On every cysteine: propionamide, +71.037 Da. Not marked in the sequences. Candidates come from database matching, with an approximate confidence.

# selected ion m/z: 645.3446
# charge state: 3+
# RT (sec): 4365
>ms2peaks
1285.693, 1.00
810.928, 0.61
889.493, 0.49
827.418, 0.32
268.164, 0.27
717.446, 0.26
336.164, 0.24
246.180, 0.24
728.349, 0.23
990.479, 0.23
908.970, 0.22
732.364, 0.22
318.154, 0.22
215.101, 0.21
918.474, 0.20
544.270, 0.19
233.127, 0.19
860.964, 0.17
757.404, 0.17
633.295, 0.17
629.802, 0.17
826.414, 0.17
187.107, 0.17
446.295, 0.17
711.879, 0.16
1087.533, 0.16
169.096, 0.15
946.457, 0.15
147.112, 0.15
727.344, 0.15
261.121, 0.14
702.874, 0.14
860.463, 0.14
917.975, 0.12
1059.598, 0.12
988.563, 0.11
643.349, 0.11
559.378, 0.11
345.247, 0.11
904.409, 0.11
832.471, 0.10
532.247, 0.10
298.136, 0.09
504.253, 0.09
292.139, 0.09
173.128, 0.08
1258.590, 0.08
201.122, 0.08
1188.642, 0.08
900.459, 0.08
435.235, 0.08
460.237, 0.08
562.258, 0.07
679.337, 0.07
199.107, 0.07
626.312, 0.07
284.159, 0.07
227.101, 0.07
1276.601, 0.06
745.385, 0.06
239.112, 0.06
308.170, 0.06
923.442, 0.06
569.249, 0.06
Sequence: VS[Formyl]VPTHPEAVGDASLTVVK, moderate
Labelled peaks: 1285.693 = y13, 810.928 = y16^2, 889.493 = y9, 717.446 = y7, 336.164 = internal PTH, 246.180 = y2, 908.970 = y18-18^2, 318.154 = internal PTH-18, 215.101 = b2, 918.474 = y18^2 13C, 860.964 = y17^2 13C, 633.295 = internal PTHPEA, 187.107 = a2, 446.295 = y4, 711.879 = y14^2, 946.457 = b9, 147.112 = y1, 702.874 = y14-18^2, 860.463 = y17^2, 917.975 = y18^2, 1059.598 = y11, 988.563 = y10, 643.349 = y13^2, 559.378 = y5, 345.247 = y3, 832.471 = y8, 298.136 = internal PEA, 173.128 = y3^2, 201.122 = internal SL, 1188.642 = y12, 435.235 = internal VPTH, 562.258 = internal PTHPE, 199.107 = internal PT, 227.101 = internal PE, 239.112 = internal TH, 569.249 = internal PEAVGD

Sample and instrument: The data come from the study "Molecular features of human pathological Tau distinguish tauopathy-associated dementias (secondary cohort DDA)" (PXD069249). Taxon: Homo sapiens. Sample conditions: material: brain tissue, Brodmann area 39; extract: sarkosyl-insoluble fraction; clinical group: corticobasal degeneration. Digestion was done with trypsin. Which instrument and fragmentation? Q Exactive HF and HCD.